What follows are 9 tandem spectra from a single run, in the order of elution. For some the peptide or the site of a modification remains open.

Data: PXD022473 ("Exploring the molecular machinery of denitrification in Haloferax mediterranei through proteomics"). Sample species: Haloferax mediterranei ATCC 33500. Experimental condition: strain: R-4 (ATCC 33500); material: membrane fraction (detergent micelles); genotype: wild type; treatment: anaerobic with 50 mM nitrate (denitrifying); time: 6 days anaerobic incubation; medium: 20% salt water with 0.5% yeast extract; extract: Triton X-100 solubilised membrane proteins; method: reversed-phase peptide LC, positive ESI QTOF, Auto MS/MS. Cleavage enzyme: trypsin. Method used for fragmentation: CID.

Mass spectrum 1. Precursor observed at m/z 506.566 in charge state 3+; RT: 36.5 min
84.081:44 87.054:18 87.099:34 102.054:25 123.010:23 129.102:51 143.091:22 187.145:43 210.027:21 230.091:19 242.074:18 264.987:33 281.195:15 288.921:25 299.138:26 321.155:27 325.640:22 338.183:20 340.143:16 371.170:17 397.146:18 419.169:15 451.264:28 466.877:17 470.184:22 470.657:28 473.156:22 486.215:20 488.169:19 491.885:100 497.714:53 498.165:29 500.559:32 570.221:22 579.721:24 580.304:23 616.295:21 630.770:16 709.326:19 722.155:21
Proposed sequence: TLKPDEDTEIYR and a calcium ion in place of two protons (+37.947 Da), position not fixed by the fragments (40%)
Fragment ions:
84.081 44 K-NH3 immonium
87.054 18 unassigned
87.099 34 unassigned
102.054 25 E immonium
123.010 23 unassigned
129.102 51 unassigned
143.091 22 unassigned
187.145 43 a2
210.027 21 unassigned
230.091 19 unassigned
242.074 18 unassigned
264.987 33 unassigned
281.195 15 unassigned
288.921 25 unassigned
299.138 26 unassigned
321.155 27 y2-NH3
325.640 22 unassigned
338.183 20 y2
340.143 16 unassigned
371.170 17 unassigned
397.146 18 unassigned
419.169 15 b7++
451.264 28 y3
466.877 17 unassigned
470.184 22 unassigned
470.657 28 unassigned
473.156 22 unassigned
486.215 20 unassigned
488.169 19 unassigned
491.885 100 unassigned
497.714 53 unassigned
498.165 29 unassigned
500.559 32 prec-H2O+++
570.221 22 unassigned
579.721 24 y9-NH3++
580.304 23 y4
616.295 21 unassigned
630.770 16 unassigned
709.326 19 unassigned
722.155 21 unassigned

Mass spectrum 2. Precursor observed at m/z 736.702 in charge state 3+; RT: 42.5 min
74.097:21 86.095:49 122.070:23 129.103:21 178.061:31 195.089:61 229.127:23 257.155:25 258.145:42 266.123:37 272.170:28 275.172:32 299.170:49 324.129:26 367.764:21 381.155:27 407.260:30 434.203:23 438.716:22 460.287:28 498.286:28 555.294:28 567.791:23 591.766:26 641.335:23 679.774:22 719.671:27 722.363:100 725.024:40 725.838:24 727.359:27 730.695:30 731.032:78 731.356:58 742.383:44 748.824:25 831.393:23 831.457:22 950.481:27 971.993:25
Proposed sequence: GHADK[Carbamyl]KPQLDDETAEALAQK (25%) / GHADKK[Carbamyl]PQLDDETAEALAQK (10%)
Fragment ions, assuming the first:
74.097 21 unassigned
86.095 49 L/I immonium
122.070 23 unassigned
129.103 21 y1-H2O
178.061 31 unassigned
195.089 61 b2
229.127 23 unassigned
257.155 25 y5-NH3++
258.145 42 y2-NH3
266.123 37 b3
272.170 28 unassigned
275.172 32 y2
299.170 49 unassigned
324.129 26 internal-HAD
367.764 21 unassigned
381.155 27 b4
407.260 30 unassigned
434.203 23 unassigned
438.716 22 unassigned
460.287 28 unassigned
498.286 28 unassigned
555.294 28 unassigned
567.791 23 unassigned
591.766 26 unassigned
641.335 23 unassigned
679.774 22 unassigned
719.671 27 unassigned
722.363 100 unassigned
725.024 40 unassigned
725.838 24 unassigned
727.359 27 unassigned
730.695 30 prec-H2O+++
731.032 78 prec-NH3+++
731.356 58 unassigned
742.383 44 unassigned
748.824 25 unassigned
831.393 23 unassigned
831.457 22 y8
950.481 27 unassigned
971.993 25 y17++

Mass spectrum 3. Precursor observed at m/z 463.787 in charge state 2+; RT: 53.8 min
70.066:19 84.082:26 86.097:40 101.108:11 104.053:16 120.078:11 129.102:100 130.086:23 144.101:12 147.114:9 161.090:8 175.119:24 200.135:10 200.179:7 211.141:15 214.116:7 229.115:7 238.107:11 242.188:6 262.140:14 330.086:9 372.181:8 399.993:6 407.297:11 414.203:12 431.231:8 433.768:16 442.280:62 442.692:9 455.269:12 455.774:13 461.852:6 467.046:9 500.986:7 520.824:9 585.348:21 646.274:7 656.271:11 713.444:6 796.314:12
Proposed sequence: [Carbamyl]-GLKPLLDK (35%)
Fragment ions:
70.066 19 P immonium
84.082 26 unassigned
86.097 40 L/I immonium
101.108 11 K immonium
104.053 16 unassigned
120.078 11 unassigned
129.102 100 y1-H2O
130.086 23 y1-NH3
144.101 12 unassigned
147.114 9 y1
161.090 8 unassigned
175.119 24 unassigned
200.135 10 unassigned
200.179 7 unassigned
211.141 15 unassigned
214.116 7 b2
229.115 7 unassigned
238.107 11 unassigned
242.188 6 unassigned
262.140 14 y2
330.086 9 unassigned
372.181 8 unassigned
399.993 6 unassigned
407.297 11 unassigned
414.203 12 unassigned
431.231 8 unassigned
433.768 16 unassigned
442.280 62 unassigned
442.692 9 unassigned
455.269 12 prec-NH3++
455.774 13 prec-NH3++ isotope
461.852 6 unassigned
467.046 9 unassigned
500.986 7 unassigned
520.824 9 unassigned
585.348 21 unassigned
646.274 7 unassigned
656.271 11 unassigned
713.444 6 y6
796.314 12 unassigned

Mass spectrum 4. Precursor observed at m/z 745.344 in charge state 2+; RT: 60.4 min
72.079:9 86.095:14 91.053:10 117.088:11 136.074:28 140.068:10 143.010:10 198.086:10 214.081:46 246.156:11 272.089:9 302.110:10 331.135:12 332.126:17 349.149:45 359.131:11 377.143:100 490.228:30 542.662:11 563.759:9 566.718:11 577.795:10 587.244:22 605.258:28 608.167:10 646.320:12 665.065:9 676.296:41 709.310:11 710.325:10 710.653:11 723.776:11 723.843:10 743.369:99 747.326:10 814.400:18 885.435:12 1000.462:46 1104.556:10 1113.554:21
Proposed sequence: [Formyl]-QGYLDAAPDGIDAR (90%)
Molecular formula: C63H96N18O24
Fragment ions:
72.079 9 unassigned
86.095 14 L/I immonium
91.053 10 unassigned
117.088 11 unassigned
136.074 28 Y immonium
140.068 10 unassigned
143.010 10 unassigned
198.086 10 unassigned
214.081 46 b2
246.156 11 y2
272.089 9 unassigned
302.110 10 unassigned
331.135 12 unassigned
332.126 17 unassigned
349.149 45 a3
359.131 11 b3-H2O
377.143 100 b3
490.228 30 b4
542.662 11 unassigned
563.759 9 unassigned
566.718 11 unassigned
577.795 10 unassigned
587.244 22 b5-H2O
605.258 28 b5
608.167 10 unassigned
646.320 12 y6
665.065 9 unassigned
676.296 41 b6
709.310 11 unassigned
710.325 10 unassigned
710.653 11 unassigned
723.776 11 unassigned
723.843 10 unassigned
743.369 99 y7
747.326 10 b7
814.400 18 y8
885.435 12 y9
1000.462 46 y10
1104.556 10 unassigned
1113.554 21 y11

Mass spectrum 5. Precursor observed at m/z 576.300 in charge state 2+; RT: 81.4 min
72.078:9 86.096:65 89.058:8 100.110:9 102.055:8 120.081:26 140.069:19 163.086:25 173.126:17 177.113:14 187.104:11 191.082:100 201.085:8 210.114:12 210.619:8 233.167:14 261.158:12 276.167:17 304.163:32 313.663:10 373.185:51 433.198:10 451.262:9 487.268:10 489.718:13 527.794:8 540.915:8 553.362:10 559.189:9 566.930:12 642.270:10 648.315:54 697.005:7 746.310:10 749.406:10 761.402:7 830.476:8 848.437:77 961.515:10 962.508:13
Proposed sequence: [Carbamyl]-FISLGEVSEK (40%)
Fragment ions:
72.078 9 V immonium
86.096 65 L/I immonium
89.058 8 unassigned
100.110 9 unassigned
102.055 8 E immonium
120.081 26 F immonium
140.069 19 unassigned
163.086 25 a1
173.126 17 unassigned
177.113 14 unassigned
187.104 11 unassigned
191.082 100 b1
201.085 8 unassigned
210.114 12 unassigned
210.619 8 unassigned
233.167 14 unassigned
261.158 12 unassigned
276.167 17 a2
304.163 32 b2
313.663 10 unassigned
373.185 51 b3-H2O
433.198 10 unassigned
451.262 9 unassigned
487.268 10 unassigned
489.718 13 unassigned
527.794 8 unassigned
540.915 8 unassigned
553.362 10 unassigned
559.189 9 unassigned
566.930 12 unassigned
642.270 10 unassigned
648.315 54 y6
697.005 7 unassigned
746.310 10 unassigned
749.406 10 unassigned
761.402 7 y7
830.476 8 unassigned
848.437 77 y8
961.515 10 y9
962.508 13 unassigned

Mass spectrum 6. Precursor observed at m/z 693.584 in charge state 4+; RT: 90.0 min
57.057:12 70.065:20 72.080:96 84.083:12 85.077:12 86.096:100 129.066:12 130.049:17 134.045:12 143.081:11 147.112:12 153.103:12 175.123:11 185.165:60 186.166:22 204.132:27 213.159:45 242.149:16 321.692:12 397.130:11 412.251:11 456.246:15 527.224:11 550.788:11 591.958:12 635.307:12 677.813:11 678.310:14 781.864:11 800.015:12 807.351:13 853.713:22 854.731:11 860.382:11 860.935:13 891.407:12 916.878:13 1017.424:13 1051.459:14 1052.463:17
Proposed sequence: VLAGETVAVVNAEDTVITGSEEDVMGK with a potassium ion in place of a proton (+37.956 Da) (unlocalised) (40%)
Fragment ions:
57.057 12 unassigned
70.065 20 unassigned
72.080 96 V immonium
84.083 12 unassigned
85.077 12 unassigned
86.096 100 L/I immonium
129.066 12 internal-AG
130.049 17 unassigned
134.045 12 unassigned
143.081 11 unassigned
147.112 12 y1
153.103 12 unassigned
175.123 11 unassigned
185.165 60 a2
186.166 22 unassigned
204.132 27 y2
213.159 45 b2
242.149 16 internal-LAG
321.692 12 unassigned
397.130 11 unassigned
412.251 11 unassigned
456.246 15 unassigned
527.224 11 unassigned
550.788 11 unassigned
591.958 12 unassigned
635.307 12 unassigned
677.813 11 unassigned
678.310 14 y6
781.864 11 unassigned
800.015 12 unassigned
807.351 13 y7
853.713 22 unassigned
854.731 11 unassigned
860.382 11 unassigned
860.935 13 unassigned
891.407 12 unassigned
916.878 13 y17++
1017.424 13 unassigned
1051.459 14 y20++
1052.463 17 unassigned

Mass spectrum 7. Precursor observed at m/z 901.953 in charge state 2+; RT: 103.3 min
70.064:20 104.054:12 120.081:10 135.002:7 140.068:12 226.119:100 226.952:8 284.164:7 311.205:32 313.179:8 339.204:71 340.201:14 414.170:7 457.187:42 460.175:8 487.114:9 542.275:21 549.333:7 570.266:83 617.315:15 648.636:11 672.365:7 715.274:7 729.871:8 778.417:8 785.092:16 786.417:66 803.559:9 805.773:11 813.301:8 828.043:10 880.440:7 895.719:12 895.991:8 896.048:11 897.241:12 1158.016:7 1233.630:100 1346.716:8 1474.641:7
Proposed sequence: [Carbamyl]-GMPQIPIEIDSDGFIK (40%)
Fragment ions:
70.064 20 P immonium
104.054 12 M immonium
120.081 10 F immonium
135.002 7 unassigned
140.068 12 unassigned
226.119 100 internal-PQ
226.952 8 unassigned
284.164 7 unassigned
311.205 32 unassigned
313.179 8 unassigned
339.204 71 internal-PQI
340.201 14 unassigned
414.170 7 unassigned
457.187 42 b4
460.175 8 unassigned
487.114 9 unassigned
542.275 21 a5
549.333 7 internal-PQIPI
570.266 83 b5
617.315 15 y11++
648.636 11 unassigned
672.365 7 unassigned
715.274 7 unassigned
729.871 8 unassigned
778.417 8 unassigned
785.092 16 unassigned
786.417 66 y14++
803.559 9 unassigned
805.773 11 unassigned
813.301 8 unassigned
828.043 10 unassigned
880.440 7 unassigned
895.719 12 unassigned
895.991 8 unassigned
896.048 11 unassigned
897.241 12 unassigned
1158.016 7 unassigned
1233.630 100 y11
1346.716 8 y12
1474.641 7 unassigned

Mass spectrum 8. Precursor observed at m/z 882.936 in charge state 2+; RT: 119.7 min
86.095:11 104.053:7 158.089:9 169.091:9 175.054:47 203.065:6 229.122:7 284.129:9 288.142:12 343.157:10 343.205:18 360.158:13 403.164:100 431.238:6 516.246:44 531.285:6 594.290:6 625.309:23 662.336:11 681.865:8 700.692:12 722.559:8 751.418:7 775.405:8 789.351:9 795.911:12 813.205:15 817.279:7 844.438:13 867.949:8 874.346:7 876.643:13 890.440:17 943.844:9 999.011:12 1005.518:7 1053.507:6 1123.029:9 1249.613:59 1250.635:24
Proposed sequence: [Carbamyl]-MLDLPVYDLMTSPAR (90%)
Molecular formula: C77H125N19O24S2
Fragment ions:
86.095 11 L/I immonium
104.053 7 M immonium
158.089 9 unassigned
169.091 9 unassigned
175.054 47 b1
203.065 6 unassigned
229.122 7 unassigned
284.129 9 unassigned
288.142 12 b2
343.157 10 unassigned
343.205 18 y3
360.158 13 internal-DLM
403.164 100 b3
431.238 6 unassigned
516.246 44 b4
531.285 6 y5
594.290 6 unassigned
625.309 23 y11++
662.336 11 y6
681.865 8 y12++
700.692 12 unassigned
722.559 8 unassigned
751.418 7 unassigned
775.405 8 y7
789.351 9 unassigned
795.911 12 y14++
813.205 15 unassigned
817.279 7 unassigned
844.438 13 unassigned
867.949 8 unassigned
874.346 7 unassigned
876.643 13 unassigned
890.440 17 y8
943.844 9 unassigned
999.011 12 unassigned
1005.518 7 unassigned
1053.507 6 y9
1123.029 9 unassigned
1249.613 59 y11
1250.635 24 unassigned

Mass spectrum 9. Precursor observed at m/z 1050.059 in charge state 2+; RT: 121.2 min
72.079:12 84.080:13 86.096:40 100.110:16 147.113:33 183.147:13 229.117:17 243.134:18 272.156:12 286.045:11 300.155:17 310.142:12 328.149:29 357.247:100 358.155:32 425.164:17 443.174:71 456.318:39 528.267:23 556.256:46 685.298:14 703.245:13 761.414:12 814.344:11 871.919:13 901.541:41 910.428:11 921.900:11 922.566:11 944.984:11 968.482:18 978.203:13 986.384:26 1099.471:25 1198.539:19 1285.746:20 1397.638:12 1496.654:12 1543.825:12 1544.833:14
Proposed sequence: [Formyl]-DALDIEEGDLVQAFVVPIK (80%)
Fragment ions:
72.079 12 V immonium
84.080 13 K-NH3 immonium
86.096 40 L/I immonium
100.110 16 unassigned
147.113 33 y1
183.147 13 unassigned
229.117 17 internal-LD
243.134 18 internal-IE
272.156 12 unassigned
286.045 11 unassigned
300.155 17 a3
310.142 12 b3-H2O
328.149 29 b3
357.247 100 y3
358.155 32 internal-DIE
425.164 17 b4-H2O
443.174 71 b4
456.318 39 y4
528.267 23 a5
556.256 46 b5
685.298 14 b6
703.245 13 unassigned
761.414 12 unassigned
814.344 11 b7
871.919 13 unassigned
901.541 41 y8
910.428 11 unassigned
921.900 11 unassigned
922.566 11 unassigned
944.984 11 unassigned
968.482 18 unassigned
978.203 13 unassigned
986.384 26 b9
1099.471 25 b10
1198.539 19 b11
1285.746 20 y12
1397.638 12 b13
1496.654 12 unassigned
1543.825 12 y14
1544.833 14 y14 isotope